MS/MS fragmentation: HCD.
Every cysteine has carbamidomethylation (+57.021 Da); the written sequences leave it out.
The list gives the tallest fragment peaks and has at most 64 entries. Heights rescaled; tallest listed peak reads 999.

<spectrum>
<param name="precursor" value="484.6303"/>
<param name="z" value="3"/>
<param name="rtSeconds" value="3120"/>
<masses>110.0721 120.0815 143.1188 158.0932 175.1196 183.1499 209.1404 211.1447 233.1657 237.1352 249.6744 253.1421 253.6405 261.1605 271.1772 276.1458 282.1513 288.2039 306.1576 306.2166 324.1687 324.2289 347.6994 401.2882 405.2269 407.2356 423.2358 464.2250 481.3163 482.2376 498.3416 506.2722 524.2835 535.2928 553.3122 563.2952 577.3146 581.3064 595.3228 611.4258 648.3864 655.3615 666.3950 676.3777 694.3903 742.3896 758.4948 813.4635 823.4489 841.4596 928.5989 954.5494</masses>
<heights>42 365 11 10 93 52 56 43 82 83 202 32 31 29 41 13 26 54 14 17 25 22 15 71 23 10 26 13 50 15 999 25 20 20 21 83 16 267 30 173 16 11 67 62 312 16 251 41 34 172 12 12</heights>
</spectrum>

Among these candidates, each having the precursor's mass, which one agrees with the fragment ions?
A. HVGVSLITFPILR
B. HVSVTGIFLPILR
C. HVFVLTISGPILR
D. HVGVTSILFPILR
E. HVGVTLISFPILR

The answer is B. Matches (b and y ions) = 7 for A, 18 for B, 7 for C, 11 for D and 7 for E.

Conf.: 99%
Peak annotations:
y4: 498.3416
imm(F): 120.0815
b7: 694.3903
b6: 581.3064
y6: 758.4948
y4 2+: 249.6744
y5: 611.4258
b8: 841.4596
y1: 175.1196
b2: 237.1352
b6-H2O: 563.2952
int IF-CO: 233.1657
y3: 401.2882
a7: 666.3950
b7-H2O: 676.3777
a2: 209.1404
y2: 288.2039
int LP-CO: 183.1499
y4-NH3: 481.3163
int LP: 211.1447
imm(H): 110.0721
y2-NH3: 271.1772
a8: 813.4635
b8-H2O: 823.4489
b5-H2O 2+: 253.6405
int IF: 261.1605
b4: 423.2358
b6-H2O 2+: 282.1513
b5-H2O: 506.2722
b3: 324.1687
b4-H2O: 405.2269
int LPI: 324.2289
a6: 553.3122
b5: 524.2835
y5 2+: 306.2166
b7 2+: 347.6994
b3-H2O: 306.1576
b9: 954.5494
y8: 928.5989
y1-NH3: 158.0932